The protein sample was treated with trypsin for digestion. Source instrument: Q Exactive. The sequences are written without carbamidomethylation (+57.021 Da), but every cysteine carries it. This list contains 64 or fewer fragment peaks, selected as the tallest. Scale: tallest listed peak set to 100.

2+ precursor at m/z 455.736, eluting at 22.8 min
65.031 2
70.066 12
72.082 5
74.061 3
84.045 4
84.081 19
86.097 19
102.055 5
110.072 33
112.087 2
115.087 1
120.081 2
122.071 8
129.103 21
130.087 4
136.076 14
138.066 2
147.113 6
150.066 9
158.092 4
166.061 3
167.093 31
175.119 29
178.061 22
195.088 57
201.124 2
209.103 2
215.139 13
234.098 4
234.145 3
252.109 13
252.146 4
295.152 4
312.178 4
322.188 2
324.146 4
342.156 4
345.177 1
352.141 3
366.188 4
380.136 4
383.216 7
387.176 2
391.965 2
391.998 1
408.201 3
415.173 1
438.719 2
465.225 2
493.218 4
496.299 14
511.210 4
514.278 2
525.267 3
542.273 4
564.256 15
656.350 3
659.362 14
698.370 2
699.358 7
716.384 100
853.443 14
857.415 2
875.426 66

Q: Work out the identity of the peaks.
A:
175.119: y1
312.178: y2
383.216: y3
496.299: y4
659.362: y5
716.384: y6
853.443: y7
195.088: b2
252.109: b3
415.173: b4
158.092: y1-NH3
295.152: y2-NH3
366.188: y3-NH3
699.358: y6-NH3
234.098: b3-H2O
167.093: a2
387.176: a4
209.103: AH internal
322.188: LAH internal
86.097: immonium L/I
110.072: immonium H
112.087: immonium R-NH3
136.076: immonium Y

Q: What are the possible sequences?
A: GHGYLAHR [firm]